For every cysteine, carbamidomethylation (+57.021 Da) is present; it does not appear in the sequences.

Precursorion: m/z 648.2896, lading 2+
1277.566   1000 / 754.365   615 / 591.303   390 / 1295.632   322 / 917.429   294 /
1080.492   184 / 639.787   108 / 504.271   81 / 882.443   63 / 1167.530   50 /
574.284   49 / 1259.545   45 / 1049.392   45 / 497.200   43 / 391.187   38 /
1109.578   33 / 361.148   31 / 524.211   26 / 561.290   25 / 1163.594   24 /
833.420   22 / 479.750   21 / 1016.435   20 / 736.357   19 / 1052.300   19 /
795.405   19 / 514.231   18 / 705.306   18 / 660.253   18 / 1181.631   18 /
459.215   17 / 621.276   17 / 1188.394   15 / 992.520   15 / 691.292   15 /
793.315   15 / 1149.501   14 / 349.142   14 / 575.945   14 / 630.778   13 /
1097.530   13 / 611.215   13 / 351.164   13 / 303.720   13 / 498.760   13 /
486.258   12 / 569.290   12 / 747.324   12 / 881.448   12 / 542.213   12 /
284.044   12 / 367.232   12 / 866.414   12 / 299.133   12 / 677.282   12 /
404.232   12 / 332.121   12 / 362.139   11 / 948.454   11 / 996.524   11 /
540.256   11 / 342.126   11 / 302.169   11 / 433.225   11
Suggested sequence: QSYYYSLESR
Probability correct: 0.99
PTMs: none
Elemental formula: C58H82N14O20
Calculated monoisotopic mass: 1294.5830 Da
Cleavages seen: 7 of 9
Taxon: Periconia digitata
Residues the ladder does not order: E8-R10
Peak labels:
ion	m/z
a3	351.164
b3-H2O	361.148
b3-NH3	362.139
y3	391.187
y7++	459.215
y4-H2O	486.258
y4	504.271
b4-H2O	524.211
b4	542.213
y5-NH3	574.284
y5	591.303
p-NH3++	639.787
y6-H2O	736.357
y6	754.365
y7	917.429
b8-H2O	1016.435
y8	1080.492
y9-H2O	1149.501
y9	1167.530

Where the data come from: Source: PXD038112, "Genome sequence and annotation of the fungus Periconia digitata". The sample material stems from Periconia digitata. Experimental condition: strain: Y3 (CNCM I-4278); material: mycelium. The enzyme used for digestion was trypsin. The mass spectrometer was timsTOF Pro.